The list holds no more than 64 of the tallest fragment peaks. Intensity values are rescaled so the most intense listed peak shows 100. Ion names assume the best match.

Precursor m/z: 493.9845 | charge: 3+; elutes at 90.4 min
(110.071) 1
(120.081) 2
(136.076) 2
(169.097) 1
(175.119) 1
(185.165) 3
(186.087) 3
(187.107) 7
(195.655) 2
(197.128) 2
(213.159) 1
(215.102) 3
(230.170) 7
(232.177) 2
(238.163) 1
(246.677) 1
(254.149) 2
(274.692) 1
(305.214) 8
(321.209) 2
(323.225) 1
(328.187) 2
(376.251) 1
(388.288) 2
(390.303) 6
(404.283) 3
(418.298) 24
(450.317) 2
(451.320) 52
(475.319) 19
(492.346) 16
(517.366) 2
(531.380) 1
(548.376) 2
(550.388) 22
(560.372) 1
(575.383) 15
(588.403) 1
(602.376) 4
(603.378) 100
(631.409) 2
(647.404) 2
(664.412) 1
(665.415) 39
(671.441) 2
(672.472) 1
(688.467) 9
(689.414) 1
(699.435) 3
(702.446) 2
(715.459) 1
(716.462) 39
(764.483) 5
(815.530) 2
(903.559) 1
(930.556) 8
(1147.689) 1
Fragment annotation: 603.378 b3; 451.320 y1; 716.462 b4; 665.415 y3; 418.298 b1; 550.388 y2; 475.319 b2; 575.383 a3; 688.467 a4; 305.214 intact tag; 930.556 b6; 187.107 internal VD-CO; 390.303 a1; 764.483 y4; 186.087 internal GQ; 215.102 internal VD; 699.435 b4-NH3; 185.165 internal LV-CO; 647.404 y3-H2O; 328.187 internal LVD; 815.530 b5; 213.159 internal LV
Sequence: [TMTpro]-IGQLVDVK[TMTpro] (high, 99%)
Modified residues: a TMTpro tag on the N-terminus and a TMTpro tag on K8 | Formula: C55[13C]14H120N12[15N]4O18 | Theoretical neutral mass: 1478.9318 Da | Explained intensity: 83% | Bonds covered: 7 of 7 | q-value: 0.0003 | Organism: Mus musculus | Precursor neutral mass: 1478.932 Da | Residues the ladder does not order: none

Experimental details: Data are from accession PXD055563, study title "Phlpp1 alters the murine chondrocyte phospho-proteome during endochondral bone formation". The sample was sourced from Mus musculus. The study asks whether the phosphatases Phlpp1 and Phlpp2 regulate endochondral ossification and how their loss changes chondrocyte signaling. Chondrocytes from wild type, Phlpp1-/-, Phlpp2-/- and Phlpp1/2 double knockout mice were profiled by TMTpro-multiplexed total and phospho-proteomics, alongside transcriptomics. Experimental condition: material: chondrocytes; extract: total protein (unenriched); fraction: 01. Digestion was done with trypsin. Acquired on Orbitrap Fusion Lumos.